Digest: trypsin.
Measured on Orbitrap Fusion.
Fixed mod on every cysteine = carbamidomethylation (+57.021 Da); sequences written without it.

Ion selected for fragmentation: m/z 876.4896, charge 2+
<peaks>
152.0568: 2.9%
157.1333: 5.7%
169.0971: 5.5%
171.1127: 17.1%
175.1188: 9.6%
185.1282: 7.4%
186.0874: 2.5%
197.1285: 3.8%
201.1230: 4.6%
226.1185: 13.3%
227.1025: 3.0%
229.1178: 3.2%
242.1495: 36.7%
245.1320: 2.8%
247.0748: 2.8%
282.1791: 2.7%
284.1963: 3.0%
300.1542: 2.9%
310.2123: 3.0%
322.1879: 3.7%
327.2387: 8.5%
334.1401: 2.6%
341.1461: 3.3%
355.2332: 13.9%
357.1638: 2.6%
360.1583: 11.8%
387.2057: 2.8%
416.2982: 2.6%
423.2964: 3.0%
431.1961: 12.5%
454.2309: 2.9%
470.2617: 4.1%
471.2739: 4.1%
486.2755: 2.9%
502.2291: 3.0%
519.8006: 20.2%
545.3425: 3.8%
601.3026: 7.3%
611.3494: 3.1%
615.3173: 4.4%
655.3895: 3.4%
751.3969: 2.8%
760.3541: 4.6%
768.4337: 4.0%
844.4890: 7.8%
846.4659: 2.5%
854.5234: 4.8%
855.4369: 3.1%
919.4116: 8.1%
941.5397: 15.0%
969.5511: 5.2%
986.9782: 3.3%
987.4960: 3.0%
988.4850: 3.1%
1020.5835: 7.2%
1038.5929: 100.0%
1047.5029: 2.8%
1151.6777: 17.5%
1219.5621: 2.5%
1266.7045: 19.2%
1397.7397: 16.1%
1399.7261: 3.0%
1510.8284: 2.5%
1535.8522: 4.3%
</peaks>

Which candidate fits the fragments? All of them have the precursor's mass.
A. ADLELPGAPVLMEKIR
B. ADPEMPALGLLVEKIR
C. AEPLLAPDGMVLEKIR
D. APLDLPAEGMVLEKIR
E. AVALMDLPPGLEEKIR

Option E: AVALMDLPPGLEEKIR.

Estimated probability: 99%
Marked peaks:
mz,ion
157.13,int AL-CO
171.11,b2+
175.12,y1+
185.13,int AL
242.15,b3+
245.13,int LM
247.07,int MD
284.20,int VAL
300.15,int GLE
327.24,a4+
355.23,b4+
360.16,int LMD
416.30,y3+
431.20,int ALMD
471.27,y8++
486.28,b5+
519.80,y9++
545.34,y4+
601.30,b6+
844.49,y7+
941.54,y8+
1020.58,y9-H2O+
1038.59,y9+
1151.68,y10+
1266.70,y11+
1397.74,y12+
1510.83,y13+
Likely co-fragmented peptide: DLPQMGQPALPELHSAGLNEALGDKPLCGGCGAK, 4+, precursor 876.18. Ions: b2+ 229.12, b4+ 454.23, y9+ 919.41, y10+ 1047.50, y12+ 1219.56